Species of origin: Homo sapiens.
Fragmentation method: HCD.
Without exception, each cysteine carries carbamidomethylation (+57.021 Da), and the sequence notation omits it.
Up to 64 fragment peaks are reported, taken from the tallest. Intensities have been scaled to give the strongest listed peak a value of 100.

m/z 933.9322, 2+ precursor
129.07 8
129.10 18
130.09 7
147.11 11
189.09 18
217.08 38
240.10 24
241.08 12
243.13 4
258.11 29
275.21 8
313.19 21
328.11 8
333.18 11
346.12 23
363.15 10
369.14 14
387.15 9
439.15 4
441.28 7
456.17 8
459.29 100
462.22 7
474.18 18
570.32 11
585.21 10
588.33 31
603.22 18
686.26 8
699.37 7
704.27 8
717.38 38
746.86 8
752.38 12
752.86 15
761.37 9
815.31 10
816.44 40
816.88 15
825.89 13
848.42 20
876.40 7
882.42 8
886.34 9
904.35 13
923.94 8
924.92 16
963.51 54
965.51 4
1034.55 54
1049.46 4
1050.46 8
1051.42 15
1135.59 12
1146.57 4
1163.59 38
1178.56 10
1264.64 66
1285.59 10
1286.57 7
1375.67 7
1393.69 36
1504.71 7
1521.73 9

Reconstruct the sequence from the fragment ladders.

The precursor sits at m/z 933.9322 with charge 2+, so the neutral mass is 1865.850 Da.

We read the y series from the C-terminus, starting from water plus a proton (19.018):
y1 147.11: +128.09 = K
y2 275.21: +128.10 = K
y4 459.29: +184.08 = perhaps P + S (order unknown)
y5 588.33: +129.04 = E
y6 717.38: +129.05 = E
y7 816.44: +99.06 = V
y8 963.51: +147.07 = F
y9 1034.55: +71.04 = A
y10 1163.59: +129.04 = E
y11 1264.64: +101.05 = T
y12 1393.69: +129.05 = E
Going from the last y ion to the whole peptide (MH+): 473.17 = a gap, not read here

With a proton (1.007) as the starting point, the b ladder from the N-terminus reads:
b2 217.08: +216.07 = perhaps D + T, or E + S (order unknown)
b3 346.12: +129.04 = E
b4 474.18: +128.06 = Q
b5 603.22: +129.04 = E
b6 704.27: +101.05 = T
b8 904.35: +200.08 = perhaps A + E (order unknown)
b9 1051.42: +147.07 = F

Putting the steps together: (216.07 Da)EQETEAFVEE(184.08 Da)KK. This is not a full sequence.

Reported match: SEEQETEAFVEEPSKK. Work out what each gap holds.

SE weighs 216.075, for the gap of 216.07.
PS weighs 184.085, for the gap of 184.08.
Whole peptide: calculated 1865.853 Da, measured 1865.850.

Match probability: 0.99
Marked peaks: y1-H2O 129.10 | y1-NH3 130.09 | y1 147.11 | a2 189.09 | b2 217.08 | int EQ-H2O 240.10 | int EQ 258.11 | y2 275.21 | int PSK 313.19 | b3-H2O 328.11 | b3 346.12 | int EEQ-H2O 369.14 | int EEQ 387.15 | y4-H2O 441.28 | b4-H2O 456.17 | y4 459.29 | b4 474.18 | y5-H2O 570.32 | b5-H2O 585.21 | y5 588.33 | b5 603.22 | b6-H2O 686.26 | y6-H2O 699.37 | b6 704.27 | y6 717.38 | y13-NH3²⁺ 752.86 | y13²⁺ 761.37 | b7-H2O 815.31 | y7 816.44 | y14-H2O²⁺ 816.88 | y14²⁺ 825.89 | b8-H2O 886.34 | b8 904.35 | precursor-H2O²⁺ 924.92 | y8 963.51 | y9 1034.55 | b9 1051.42 | y10-NH3 1146.57 | y10 1163.59 | y11 1264.64 | y12-H2O 1375.67 | y12 1393.69 | y13-NH3 1504.71 | y13 1521.73